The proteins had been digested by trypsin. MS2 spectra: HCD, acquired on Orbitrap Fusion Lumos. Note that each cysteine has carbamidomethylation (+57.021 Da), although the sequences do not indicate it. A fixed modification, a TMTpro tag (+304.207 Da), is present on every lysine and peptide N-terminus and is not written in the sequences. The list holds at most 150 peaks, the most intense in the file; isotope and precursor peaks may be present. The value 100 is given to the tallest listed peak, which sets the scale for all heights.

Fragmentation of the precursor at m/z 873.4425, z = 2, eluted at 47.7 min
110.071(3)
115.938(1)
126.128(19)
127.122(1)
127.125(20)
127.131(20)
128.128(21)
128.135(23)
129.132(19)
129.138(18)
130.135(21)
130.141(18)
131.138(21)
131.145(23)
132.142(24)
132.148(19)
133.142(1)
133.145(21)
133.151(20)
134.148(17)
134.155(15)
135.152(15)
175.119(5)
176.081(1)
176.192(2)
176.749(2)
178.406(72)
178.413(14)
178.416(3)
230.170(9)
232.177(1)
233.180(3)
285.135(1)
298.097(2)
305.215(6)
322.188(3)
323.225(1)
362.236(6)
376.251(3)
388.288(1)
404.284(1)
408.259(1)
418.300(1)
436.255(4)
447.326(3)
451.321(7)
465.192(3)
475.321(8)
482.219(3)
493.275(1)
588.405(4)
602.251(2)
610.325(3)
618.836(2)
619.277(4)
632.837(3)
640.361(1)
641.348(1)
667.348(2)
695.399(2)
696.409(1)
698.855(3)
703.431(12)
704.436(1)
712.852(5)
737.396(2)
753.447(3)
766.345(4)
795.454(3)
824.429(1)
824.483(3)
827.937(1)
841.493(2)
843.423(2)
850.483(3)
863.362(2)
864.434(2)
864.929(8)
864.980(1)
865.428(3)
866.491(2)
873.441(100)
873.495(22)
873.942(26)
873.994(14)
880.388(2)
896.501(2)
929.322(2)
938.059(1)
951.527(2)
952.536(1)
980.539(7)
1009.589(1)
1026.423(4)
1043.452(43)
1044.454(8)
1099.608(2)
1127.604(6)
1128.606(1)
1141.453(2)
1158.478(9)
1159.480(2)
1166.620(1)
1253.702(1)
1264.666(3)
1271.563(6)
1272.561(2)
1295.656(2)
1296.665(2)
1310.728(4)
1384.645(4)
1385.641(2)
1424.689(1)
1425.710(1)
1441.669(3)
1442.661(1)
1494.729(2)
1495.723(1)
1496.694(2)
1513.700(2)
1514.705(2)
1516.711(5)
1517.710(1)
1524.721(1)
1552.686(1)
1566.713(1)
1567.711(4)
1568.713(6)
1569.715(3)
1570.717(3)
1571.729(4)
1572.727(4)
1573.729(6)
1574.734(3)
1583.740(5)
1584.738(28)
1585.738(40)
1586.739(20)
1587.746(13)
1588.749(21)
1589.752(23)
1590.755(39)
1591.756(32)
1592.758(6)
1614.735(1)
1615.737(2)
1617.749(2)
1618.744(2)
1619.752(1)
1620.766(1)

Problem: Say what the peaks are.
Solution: precursor++ 873.44, y7 1043.45, precursor++ 13C 873.94, reporter ion 132.14, reporter ion 131.15, reporter ion 128.14, reporter ion 133.15, reporter ion 131.14, reporter ion 130.14, reporter ion 128.13, reporter ion 133.15, reporter ion 127.13, reporter ion 127.13, reporter ion 132.15, reporter ion 126.13, reporter ion 129.13, reporter ion 130.14, reporter ion 129.14, reporter ion 134.15, reporter ion 134.16, reporter ion 135.15, b4 703.43, y8 1158.48, y7 13C 1044.45, b2 475.32, precursor-NH3++ 864.93, b6 980.54, b1 362.24, intact tag 305.22, b7 1127.60, y9 1271.56, y1 175.12, b9++ 712.85, y7-NH3 1026.42, y4 619.28, y10 1384.65, y5 766.35, b3 588.41, immonium H 110.07, a2 447.33, b8++ 632.84, y2 322.19, b8 1264.67, y3 482.22, precursor-NH3++ 13C 865.43, y3-NH3 465.19, y8 13C 1159.48, y4-NH3 602.25, y6 880.39, y9 13C 1272.56, y6-NH3 863.36, a7 1099.61, y10 13C 1385.64, b5 866.49, y8-NH3 1141.45, precursor-H2O++ 864.43, b7 13C 1128.61, b4 13C 704.44, reporter ion 127.12, reporter ion 133.14, b9 1424.69

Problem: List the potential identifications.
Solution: GLIDYNFHCFR (very high, 99%)

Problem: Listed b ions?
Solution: b1, b2, b3, b4, b5, b6, b7, b8 and b9.